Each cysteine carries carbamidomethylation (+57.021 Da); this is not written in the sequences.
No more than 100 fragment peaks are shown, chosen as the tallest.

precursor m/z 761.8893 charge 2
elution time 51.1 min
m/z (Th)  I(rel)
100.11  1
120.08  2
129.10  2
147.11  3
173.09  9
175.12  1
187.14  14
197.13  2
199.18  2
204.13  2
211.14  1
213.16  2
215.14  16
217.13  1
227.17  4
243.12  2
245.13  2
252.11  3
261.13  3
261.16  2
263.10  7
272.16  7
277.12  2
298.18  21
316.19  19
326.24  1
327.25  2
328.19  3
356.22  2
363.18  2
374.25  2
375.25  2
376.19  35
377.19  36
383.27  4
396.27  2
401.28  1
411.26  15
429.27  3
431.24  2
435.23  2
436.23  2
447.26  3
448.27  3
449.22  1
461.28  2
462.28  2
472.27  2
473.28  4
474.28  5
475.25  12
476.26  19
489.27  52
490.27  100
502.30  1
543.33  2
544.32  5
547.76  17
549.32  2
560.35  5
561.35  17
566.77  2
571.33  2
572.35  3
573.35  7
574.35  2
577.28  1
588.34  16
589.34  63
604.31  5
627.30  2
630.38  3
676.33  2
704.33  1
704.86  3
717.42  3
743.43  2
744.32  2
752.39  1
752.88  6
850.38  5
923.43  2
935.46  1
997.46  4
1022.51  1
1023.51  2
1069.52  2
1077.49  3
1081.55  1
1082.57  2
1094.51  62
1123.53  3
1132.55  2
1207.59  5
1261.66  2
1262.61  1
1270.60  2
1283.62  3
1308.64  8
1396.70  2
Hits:
#1 TLTLPFSWQNMGK - 0.99
Formula: C70H107N17O19S
Monoisotopic mass: 1521.7650 Da
Matched intensity: 29%
Bond coverage: 9 of 12
Precursor neutral mass: 1521.764 Da
Order not fixed by the main ion series: T1-L2, S7-W8, N10-M11
Peak identities: immonium F 120.08 | y1-H2O 129.10 | y1 147.11 | a2 187.14 | b2-H2O 197.13 | y2 204.13 | b2 215.14 | b3-H2O 298.18 | b3 316.19 | a4 401.28 | b4-H2O 411.26 | b4 429.27 | y4 449.22 | y9++ 547.76 | y5 577.28 | y10++ 604.31 | precursor-H2O++ 752.88 | y7 850.38 | y8 997.46 | y9-NH3 1077.49 | y9 1094.51 | y10 1207.59 | y11 1308.64

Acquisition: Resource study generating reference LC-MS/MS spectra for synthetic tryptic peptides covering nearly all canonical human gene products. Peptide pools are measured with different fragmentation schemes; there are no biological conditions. The sample: run type: standard. Fragmented using HCD. Sample: chemically synthesised peptides.